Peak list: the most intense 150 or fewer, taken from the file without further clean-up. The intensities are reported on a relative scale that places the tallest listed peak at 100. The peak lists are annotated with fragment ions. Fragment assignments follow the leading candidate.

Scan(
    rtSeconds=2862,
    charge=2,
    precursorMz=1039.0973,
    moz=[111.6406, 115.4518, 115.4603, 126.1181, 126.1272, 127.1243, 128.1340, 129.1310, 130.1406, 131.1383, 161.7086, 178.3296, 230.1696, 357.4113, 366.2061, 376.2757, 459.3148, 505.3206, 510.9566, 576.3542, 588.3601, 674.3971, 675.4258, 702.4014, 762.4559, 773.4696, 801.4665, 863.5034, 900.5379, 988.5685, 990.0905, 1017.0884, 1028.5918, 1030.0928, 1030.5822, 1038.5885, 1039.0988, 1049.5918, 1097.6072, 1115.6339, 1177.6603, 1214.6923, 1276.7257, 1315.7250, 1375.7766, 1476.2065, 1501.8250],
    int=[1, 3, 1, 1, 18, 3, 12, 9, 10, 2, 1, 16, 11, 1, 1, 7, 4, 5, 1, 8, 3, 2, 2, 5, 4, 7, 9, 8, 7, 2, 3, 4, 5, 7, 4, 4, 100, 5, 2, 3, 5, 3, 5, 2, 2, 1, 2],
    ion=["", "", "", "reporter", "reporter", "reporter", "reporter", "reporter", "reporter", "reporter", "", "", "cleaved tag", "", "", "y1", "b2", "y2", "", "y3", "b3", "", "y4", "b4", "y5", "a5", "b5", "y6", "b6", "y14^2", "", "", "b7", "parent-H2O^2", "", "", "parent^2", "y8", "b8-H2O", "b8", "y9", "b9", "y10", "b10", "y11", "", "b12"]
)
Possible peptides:
  TK[+229.1629]ENVVQSVTSVAEK[+229.1629]	99%
Modified residues: a TMT 6/10/11-plex tag on K2 and a TMT 6/10/11-plex tag on K15
Chemical formula: C84[13C]8H159N21[15N]2O30
Calculated mass: 2076.1832 Da
Cleavages seen: 14 of 14
Protein: Gamma-synuclein (SNCG, O76070)
Species: Homo sapiens
Precursor neutral mass: 2076.180 Da
Residues the ladder does not order: none

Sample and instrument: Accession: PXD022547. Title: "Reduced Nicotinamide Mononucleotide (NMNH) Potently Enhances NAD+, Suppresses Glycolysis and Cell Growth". The sample derives from Homo sapiens. Experimental condition: material: cultured cells. Digestion was done with trypsin. Precursors were fragmented using HCD; instrument: Orbitrap Fusion Lumos.